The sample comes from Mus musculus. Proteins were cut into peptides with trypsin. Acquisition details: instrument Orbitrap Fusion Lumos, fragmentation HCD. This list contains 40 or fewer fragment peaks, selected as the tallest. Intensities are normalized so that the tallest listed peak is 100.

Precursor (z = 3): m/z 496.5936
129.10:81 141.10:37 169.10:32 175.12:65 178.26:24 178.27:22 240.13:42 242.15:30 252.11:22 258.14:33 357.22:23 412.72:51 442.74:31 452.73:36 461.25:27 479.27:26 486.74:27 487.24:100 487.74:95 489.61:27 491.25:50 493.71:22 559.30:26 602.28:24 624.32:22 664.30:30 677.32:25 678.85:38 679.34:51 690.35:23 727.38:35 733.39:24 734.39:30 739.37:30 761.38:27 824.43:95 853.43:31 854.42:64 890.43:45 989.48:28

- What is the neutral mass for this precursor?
  Take the m/z, subtract 1.00728, multiply what remains by 3, and you get 1486.759 Da.

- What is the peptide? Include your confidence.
  1. LQEKVEAAQSEQK (prob. 0.99)

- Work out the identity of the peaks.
  491.25	y4
690.35	y6
761.38	y7
890.43	y8
989.48	y9
559.30	y10^2
242.15	b2
129.10	y1-H2O
258.14	y2-NH3
602.28	y5-NH3
486.74	y9-NH3^2
678.85	y12-H2O^2
679.34	y12-NH3^2
357.22	EKV internal

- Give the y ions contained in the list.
  y4, y6, y7, y8, y9 and y10.

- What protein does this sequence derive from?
  Nuclear cap-binding protein subunit 1 (Ncbp1, Q3UYV9), residues 695 to 707.

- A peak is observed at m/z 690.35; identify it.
  Peak at m/z 690.35, assigned y6: the last 6 residues (AQSEQK), charge 1+.